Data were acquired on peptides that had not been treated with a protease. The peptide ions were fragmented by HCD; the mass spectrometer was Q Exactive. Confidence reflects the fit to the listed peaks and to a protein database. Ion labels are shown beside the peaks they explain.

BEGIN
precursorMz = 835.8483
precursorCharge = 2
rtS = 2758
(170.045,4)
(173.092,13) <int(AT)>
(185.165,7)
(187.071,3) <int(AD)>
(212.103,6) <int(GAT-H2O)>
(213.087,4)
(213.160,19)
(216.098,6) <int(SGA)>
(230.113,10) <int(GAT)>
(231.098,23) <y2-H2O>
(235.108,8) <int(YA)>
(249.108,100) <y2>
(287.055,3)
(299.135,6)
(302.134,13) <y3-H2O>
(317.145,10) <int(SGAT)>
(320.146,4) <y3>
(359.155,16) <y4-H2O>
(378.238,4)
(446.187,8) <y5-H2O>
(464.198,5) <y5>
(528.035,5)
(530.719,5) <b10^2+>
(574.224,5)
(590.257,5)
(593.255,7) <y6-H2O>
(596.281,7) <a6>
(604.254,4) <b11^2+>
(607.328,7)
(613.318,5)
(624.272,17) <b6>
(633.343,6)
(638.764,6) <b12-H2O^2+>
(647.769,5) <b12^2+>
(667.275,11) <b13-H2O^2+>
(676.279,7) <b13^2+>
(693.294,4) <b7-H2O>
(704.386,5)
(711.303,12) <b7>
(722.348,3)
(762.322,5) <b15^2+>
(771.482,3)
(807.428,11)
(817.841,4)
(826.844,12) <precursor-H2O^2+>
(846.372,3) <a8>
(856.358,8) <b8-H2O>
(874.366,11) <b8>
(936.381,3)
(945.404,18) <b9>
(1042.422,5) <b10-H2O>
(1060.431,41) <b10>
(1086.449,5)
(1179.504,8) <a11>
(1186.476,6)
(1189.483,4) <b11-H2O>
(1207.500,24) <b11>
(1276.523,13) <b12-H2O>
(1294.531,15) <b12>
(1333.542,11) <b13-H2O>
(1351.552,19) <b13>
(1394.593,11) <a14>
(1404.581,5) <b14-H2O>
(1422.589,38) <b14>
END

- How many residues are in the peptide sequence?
  It has 16 residues.

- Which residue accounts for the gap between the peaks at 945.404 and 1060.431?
  Gap of 115.027 observed, consistent with residue mass 115.027 for aspartate (D).

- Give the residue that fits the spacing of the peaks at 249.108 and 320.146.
  The spacing of 71.038 matches alanine (A), whose residue mass is 71.037.

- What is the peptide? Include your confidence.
  GDNSLHSYADFSGATE, probability 99%

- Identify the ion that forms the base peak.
  The identity of the m/z 249.108 peak is y2: the last 2 residues (TE), charge 1+.

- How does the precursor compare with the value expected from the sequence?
  Referenced to the computed m/z of 835.8501, the error is -2.1 ppm.